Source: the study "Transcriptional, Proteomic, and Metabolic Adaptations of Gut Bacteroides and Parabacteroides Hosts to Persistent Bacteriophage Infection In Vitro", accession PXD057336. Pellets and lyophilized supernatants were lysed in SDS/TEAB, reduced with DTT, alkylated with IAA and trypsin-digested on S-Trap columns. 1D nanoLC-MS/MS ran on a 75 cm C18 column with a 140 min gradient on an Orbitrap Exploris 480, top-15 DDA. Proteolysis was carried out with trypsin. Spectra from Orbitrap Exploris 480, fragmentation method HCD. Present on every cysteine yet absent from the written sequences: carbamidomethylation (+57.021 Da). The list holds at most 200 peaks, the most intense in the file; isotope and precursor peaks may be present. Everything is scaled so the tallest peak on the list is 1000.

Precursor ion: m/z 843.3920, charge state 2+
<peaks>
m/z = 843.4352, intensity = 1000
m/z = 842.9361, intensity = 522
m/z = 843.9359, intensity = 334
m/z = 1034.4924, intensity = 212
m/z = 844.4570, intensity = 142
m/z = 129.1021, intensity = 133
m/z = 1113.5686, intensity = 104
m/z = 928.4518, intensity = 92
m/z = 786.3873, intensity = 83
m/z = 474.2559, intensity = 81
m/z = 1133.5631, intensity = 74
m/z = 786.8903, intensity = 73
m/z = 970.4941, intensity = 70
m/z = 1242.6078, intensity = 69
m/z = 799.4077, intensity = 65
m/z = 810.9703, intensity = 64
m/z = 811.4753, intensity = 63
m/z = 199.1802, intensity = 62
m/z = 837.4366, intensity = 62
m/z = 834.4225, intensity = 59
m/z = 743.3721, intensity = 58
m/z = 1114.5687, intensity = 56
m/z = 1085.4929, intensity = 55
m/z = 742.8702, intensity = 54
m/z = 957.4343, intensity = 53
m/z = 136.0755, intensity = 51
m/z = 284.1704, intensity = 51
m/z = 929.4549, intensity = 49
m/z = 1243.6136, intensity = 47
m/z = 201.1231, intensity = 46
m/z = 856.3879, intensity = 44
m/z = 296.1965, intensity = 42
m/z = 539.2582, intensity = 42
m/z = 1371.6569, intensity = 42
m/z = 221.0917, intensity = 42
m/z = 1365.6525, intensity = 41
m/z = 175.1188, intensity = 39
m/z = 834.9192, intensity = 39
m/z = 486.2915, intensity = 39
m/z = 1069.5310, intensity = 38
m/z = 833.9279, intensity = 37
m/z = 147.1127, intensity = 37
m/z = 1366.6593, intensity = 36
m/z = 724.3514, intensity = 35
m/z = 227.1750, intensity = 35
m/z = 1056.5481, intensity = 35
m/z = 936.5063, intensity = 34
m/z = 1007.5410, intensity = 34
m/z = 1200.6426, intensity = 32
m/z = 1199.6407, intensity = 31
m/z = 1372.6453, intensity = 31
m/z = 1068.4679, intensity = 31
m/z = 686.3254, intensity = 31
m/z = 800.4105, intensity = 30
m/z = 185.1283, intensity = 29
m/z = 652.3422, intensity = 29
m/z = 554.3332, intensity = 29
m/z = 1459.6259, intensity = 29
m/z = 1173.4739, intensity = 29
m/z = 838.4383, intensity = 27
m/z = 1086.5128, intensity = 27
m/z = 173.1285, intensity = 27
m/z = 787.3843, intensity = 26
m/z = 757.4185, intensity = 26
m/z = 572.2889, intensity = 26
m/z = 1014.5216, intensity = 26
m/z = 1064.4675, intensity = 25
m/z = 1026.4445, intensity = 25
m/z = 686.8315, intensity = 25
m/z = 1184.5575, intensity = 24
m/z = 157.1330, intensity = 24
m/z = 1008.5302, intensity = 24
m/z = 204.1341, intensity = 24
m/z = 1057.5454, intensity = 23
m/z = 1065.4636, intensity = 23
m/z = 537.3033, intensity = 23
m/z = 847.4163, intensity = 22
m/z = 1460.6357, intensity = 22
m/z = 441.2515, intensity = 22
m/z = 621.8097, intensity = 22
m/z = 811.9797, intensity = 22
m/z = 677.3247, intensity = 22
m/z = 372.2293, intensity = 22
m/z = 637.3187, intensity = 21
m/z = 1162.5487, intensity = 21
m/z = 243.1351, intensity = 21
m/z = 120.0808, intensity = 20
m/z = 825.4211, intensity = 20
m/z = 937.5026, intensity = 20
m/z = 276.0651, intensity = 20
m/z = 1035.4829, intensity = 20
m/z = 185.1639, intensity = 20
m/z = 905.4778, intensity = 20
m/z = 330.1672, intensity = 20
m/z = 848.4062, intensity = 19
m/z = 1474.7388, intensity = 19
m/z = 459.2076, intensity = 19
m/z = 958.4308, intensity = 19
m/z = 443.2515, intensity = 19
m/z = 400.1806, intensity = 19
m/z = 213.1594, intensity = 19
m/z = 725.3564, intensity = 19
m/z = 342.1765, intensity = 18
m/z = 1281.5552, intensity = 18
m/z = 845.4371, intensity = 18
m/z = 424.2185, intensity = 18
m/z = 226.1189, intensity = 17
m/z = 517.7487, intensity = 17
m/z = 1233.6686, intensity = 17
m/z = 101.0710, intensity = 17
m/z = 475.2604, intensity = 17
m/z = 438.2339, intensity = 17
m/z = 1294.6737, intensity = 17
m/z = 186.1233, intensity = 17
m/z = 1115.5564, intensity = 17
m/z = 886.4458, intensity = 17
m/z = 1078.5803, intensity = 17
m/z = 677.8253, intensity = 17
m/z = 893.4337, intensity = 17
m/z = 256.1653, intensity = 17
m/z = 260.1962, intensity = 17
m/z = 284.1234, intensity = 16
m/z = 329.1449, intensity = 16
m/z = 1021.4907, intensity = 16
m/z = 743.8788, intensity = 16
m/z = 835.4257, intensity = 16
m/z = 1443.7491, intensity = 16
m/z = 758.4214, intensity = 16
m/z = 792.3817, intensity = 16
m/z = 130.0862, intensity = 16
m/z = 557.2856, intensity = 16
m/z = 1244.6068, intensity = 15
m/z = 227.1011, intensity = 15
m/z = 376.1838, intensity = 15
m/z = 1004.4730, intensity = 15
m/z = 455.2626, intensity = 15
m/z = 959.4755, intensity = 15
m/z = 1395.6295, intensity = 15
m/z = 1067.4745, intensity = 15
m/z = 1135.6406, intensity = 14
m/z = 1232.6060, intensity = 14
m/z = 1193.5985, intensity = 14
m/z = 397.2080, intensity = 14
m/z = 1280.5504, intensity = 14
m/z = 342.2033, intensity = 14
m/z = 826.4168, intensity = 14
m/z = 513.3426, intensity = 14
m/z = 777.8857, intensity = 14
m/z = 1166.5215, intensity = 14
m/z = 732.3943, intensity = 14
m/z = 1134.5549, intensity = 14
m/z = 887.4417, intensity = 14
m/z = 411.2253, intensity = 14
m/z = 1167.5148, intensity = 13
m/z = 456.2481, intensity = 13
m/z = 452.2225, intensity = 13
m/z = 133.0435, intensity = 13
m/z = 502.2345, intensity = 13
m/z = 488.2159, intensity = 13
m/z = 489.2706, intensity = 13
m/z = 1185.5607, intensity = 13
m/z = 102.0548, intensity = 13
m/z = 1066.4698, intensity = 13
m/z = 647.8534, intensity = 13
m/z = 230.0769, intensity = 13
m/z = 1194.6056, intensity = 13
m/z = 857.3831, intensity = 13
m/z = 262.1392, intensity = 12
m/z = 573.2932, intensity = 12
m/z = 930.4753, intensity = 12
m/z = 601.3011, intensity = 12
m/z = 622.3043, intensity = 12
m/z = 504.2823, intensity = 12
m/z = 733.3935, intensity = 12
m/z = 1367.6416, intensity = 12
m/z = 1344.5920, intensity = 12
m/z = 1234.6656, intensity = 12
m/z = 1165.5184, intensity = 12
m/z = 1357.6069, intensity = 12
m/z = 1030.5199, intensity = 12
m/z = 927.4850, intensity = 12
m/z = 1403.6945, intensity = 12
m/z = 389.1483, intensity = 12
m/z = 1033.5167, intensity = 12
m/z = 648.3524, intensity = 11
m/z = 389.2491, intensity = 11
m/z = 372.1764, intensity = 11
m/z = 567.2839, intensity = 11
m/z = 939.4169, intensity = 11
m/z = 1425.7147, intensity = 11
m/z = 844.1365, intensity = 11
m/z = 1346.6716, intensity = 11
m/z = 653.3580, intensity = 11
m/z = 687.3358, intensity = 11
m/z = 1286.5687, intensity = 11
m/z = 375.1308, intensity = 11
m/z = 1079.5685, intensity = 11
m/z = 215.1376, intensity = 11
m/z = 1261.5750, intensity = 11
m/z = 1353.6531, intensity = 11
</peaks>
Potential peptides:
1. ILDCVQTGYM[+15.9949]LNDK (prob. 90%)
PTMs: oxidation on M10; Formula: C71H116N18O25S2; Calculated mass: 1684.7800 Da; Precursor mass error: -6.3 ppm; Intensity explained: 11%; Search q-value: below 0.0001; Order taken from the database: G8-M10
Annotation:
m/z 101.0710: Imm-Q
m/z 129.1021: y1-H2O
m/z 130.0862: y1-NH3
m/z 133.0435: Imm-C(cam)
m/z 136.0755: Imm-Y
m/z 147.1127: y1
m/z 199.1802: a2
m/z 227.1750: b2
m/z 262.1392: y2
m/z 342.2033: b3
m/z 376.1838: y3
m/z 489.2706: y4
m/z 502.2345: b4
m/z 601.3011: b5
m/z 856.3879: y7
m/z 893.4337: y8-CH4SO
m/z 939.4169: y8-H2O
m/z 957.4343: y8
m/z 958.4308: y8 M+1
m/z 1021.4907: y9-CH4SO
m/z 1067.4745: y9-H2O
m/z 1068.4679: y9-NH3
m/z 1085.4929: y9
m/z 1184.5575: y10
m/z 1185.5607: y10 M+1
m/z 1344.5920: y11
m/z 1395.6295: y12-CH4SO
m/z 1459.6259: y12
m/z 1460.6357: y12 M+1
Likely interfering peptide: IVAGNVVPLM[+15.9949]TSEGQR (2+), giving y1 175.1188, b2 213.1594, b5 455.2626, b6 554.3332, y6 677.3247, y9 1034.4924, y10 1133.5631, y12 1346.6716, y13 1403.6945, y14 1474.7388